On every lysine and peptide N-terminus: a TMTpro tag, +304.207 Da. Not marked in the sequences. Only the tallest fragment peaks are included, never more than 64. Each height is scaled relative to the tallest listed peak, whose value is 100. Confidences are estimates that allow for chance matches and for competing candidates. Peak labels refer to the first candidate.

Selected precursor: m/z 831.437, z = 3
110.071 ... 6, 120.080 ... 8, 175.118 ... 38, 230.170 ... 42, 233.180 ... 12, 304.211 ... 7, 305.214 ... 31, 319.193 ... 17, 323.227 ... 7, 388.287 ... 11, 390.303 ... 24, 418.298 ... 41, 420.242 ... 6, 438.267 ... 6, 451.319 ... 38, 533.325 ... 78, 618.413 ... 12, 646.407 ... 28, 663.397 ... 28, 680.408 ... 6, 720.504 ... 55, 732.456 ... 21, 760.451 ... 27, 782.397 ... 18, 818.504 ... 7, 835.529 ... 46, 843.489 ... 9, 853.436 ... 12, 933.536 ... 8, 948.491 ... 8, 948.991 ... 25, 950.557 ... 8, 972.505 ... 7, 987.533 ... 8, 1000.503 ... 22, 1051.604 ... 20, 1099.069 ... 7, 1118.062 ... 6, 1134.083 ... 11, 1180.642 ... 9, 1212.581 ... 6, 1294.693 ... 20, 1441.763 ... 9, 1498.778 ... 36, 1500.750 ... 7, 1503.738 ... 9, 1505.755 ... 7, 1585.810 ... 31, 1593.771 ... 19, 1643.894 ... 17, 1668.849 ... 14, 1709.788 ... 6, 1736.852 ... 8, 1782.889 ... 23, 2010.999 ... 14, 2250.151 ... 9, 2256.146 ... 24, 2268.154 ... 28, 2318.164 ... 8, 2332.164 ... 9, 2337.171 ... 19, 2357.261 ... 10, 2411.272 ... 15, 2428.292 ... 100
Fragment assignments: 120.080 -> imm F | 175.118 -> y1 | 304.211 -> y2²⁺ | 305.214 -> whole tag | 390.303 -> a1 | 418.298 -> b1 | 533.325 -> b2 | 618.413 -> a3 | 646.407 -> b3 | 720.504 -> y3 | 732.456 -> a4 | 760.451 -> b4 | 818.504 -> y4-NH3 | 835.529 -> y4 | 843.489 -> b5-CH4SO | 933.536 -> y5-NH3 | 950.557 -> y5 | 1051.604 -> y6 | 1180.642 -> y7 | 1294.693 -> y8 | 1441.763 -> y9 | 1498.778 -> y10 | 1585.810 -> y11 | 1593.771 -> b12-CH4SO | 1668.849 -> y12-CH4SO | 1782.889 -> y13-CH4SO | 2010.999 -> y15-CH4SO | 2318.164 -> b15
Assignment: IDINM(+15.99)SGFNETDDLKR
Conf.: confident, 99%
PTMs: oxidation on M5 | Formula: C94[13C]14H176N24[15N]4O36S | Calculated monoisotopic mass: 2491.2874 Da | Explained intensity: 53% | Bond coverage: 15 of 15

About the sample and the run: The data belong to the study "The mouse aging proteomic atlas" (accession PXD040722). Sampled organism(s): Mus musculus. Sample details: strain: C57BL/6J; genotype: wild type; mixed in run: ages 6, 15, 24 and 30 months. Digested with trypsin. Tandem mass spectra were obtained on Orbitrap Fusion Lumos.